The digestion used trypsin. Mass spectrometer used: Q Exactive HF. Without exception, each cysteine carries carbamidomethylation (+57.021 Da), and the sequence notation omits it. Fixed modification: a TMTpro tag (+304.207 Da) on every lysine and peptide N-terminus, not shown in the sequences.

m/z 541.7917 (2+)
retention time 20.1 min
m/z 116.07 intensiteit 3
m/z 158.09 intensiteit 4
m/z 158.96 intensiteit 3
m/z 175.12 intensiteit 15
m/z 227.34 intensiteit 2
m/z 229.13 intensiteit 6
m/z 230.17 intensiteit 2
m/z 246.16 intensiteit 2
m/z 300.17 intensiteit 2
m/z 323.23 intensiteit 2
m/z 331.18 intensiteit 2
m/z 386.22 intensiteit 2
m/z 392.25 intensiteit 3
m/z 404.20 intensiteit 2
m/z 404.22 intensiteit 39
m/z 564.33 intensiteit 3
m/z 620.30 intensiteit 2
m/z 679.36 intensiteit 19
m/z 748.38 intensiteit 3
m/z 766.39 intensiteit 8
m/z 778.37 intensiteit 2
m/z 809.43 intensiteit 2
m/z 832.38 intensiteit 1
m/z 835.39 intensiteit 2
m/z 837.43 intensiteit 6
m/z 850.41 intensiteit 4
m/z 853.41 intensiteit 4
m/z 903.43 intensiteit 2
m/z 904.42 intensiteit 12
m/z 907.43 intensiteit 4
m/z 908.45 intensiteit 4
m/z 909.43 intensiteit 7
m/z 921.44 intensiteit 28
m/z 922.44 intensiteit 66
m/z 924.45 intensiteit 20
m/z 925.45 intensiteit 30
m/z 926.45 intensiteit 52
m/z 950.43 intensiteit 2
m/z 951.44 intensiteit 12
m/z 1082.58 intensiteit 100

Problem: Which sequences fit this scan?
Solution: SATDSAAR (0.99)

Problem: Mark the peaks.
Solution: 158.09 y1-NH3, 175.12 y1, 229.13 y2-NH3, 246.16 y2, 300.17 y3-NH3, 386.22 y4-H2O, 392.25 b1, 404.22 y4, 564.33 b3, 620.30 y6, 679.36 b4, 748.38 b5-H2O, 766.39 b5, 809.43 a6, 837.43 b6, 1082.58 prec

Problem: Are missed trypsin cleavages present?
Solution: Count: 0.